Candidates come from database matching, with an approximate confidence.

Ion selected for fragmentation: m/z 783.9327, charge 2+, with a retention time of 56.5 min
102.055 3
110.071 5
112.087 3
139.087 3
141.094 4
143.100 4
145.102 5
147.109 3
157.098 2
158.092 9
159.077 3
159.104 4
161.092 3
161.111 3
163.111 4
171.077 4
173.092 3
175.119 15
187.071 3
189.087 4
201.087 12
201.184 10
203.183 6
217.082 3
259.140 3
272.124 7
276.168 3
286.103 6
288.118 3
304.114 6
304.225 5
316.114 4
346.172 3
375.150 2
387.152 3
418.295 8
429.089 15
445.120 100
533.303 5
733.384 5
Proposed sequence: [iTRAQ8plex]-LLSTDAEAVSTR
Conf.: good, 90%
Monoisotopic mass: 1565.8568 Da
Source protein: Transcription initiation factor TFIID subunit 7 (Taf7, A0A8I6ABH9)
Residues: 169-180
Order not fixed by the main ion series: L2-D5, A6-E7, A8-S10
Identified fragments:
102.055 3 Imm-E
110.071 5 ?
112.087 3 Imm-R-NH3
139.087 3 ?
141.094 4 ?
143.100 4 ?
145.102 5 ?
147.109 3 ?
157.098 2 ?
158.092 9 y1-NH3
159.077 3 ?
159.104 4 ?
161.092 3 ?
161.111 3 ?
163.111 4 ?
171.077 4 ?
173.092 3 ?
175.119 15 y1
187.071 3 ?
189.087 4 ?
201.087 12 ?
201.184 10 ?
203.183 6 ?
217.082 3 ?
259.140 3 y2-NH3
272.124 7 ?
276.168 3 y2
286.103 6 ?
288.118 3 ?
304.114 6 ?
304.225 5 ?
316.114 4 ?
346.172 3 y3-NH3
375.150 2 ?
387.152 3 ?
418.295 8 b1
429.089 15 ?
445.120 100 ?
533.303 5 y5
733.384 5 y7

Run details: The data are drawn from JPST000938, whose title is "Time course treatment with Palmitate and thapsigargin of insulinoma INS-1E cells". Taxonomy: Rattus rattus. Conditions of this sample: material: INS-1E insulinoma cells; strain: INS-1E. The proteins were cleaved with trypsin. The mass spectrometer used was LTQ Orbitrap Velos, with HCD as the fragmentation method.